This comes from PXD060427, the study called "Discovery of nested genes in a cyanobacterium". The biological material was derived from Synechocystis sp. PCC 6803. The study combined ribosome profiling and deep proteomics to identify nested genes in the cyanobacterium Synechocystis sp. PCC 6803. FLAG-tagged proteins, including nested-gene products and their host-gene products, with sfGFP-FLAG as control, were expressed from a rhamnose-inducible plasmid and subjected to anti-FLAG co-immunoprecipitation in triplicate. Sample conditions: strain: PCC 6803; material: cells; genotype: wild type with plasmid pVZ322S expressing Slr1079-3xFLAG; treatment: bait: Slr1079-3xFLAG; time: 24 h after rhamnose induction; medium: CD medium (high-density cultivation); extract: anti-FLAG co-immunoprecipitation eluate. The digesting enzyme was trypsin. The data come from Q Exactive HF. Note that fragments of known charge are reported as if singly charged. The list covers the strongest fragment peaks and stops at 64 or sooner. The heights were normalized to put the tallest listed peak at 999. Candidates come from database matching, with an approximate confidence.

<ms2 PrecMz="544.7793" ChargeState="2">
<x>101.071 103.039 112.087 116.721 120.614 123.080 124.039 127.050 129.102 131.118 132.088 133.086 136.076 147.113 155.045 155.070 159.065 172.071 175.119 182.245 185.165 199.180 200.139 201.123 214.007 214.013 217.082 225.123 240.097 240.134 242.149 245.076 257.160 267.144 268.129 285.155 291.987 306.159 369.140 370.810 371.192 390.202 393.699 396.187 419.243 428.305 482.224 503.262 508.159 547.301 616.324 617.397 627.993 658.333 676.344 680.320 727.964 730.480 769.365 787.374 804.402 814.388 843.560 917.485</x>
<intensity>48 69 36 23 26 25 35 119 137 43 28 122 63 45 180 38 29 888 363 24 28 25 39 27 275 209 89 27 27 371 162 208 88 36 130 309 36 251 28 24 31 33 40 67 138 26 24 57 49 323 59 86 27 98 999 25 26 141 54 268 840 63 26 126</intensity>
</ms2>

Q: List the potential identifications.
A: GNLQEQLMR 99%

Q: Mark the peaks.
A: immonium Q at 101.071; immonium R-NH3 at 112.087; b2-NH3 at 155.045; b2 at 172.071; y1 at 175.119; int(LQ) at 242.149; a3 at 257.160; b3-H2O at 267.144; b3-NH3 at 268.129; b3 at 285.155; y2 at 306.159; int(LQE) at 371.192; y6-H2O++ at 393.699; b4-NH3 at 396.187; y3 at 419.243; y4 at 547.301; y5-H2O at 658.333; y5 at 676.344; y6-NH3 at 787.374; y6 at 804.402; y7 at 917.485

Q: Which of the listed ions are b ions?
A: b2 and b3.